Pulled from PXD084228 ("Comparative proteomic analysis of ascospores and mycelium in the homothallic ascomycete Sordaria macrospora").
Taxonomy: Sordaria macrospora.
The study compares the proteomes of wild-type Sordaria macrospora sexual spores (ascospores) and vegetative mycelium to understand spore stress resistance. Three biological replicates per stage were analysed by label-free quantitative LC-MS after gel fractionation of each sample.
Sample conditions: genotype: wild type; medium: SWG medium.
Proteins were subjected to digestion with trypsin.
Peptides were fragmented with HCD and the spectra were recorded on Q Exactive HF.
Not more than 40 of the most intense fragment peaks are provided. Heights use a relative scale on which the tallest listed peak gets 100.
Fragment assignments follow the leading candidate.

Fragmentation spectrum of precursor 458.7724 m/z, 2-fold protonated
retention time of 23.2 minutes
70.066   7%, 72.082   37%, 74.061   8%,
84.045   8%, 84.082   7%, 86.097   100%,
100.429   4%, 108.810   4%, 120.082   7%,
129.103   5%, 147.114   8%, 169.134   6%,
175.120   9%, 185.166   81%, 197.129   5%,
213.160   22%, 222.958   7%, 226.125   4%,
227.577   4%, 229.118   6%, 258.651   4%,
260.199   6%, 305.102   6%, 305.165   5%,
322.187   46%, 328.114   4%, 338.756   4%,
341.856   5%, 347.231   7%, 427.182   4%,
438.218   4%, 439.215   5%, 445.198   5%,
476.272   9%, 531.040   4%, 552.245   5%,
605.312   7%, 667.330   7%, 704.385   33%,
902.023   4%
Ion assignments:
- L/I immonium, 86.097
- a2, 185.166
- V immonium, 72.082
- y6, 704.385
- b2, 213.160
- y4, 476.272
- E-H2O immonium, 84.045
- y1, 147.114
- y5, 605.312
- y3, 347.231
- K-NH3 immonium, 84.082
- y2, 260.199
- int. VE, 229.118
- y1-H2O, 129.103
Hits:
1. LVVEESLK [99%]
Share of listed intensity explained: 66%
Cleavages seen: 6 of 7
Taxon: Sordaria macrospora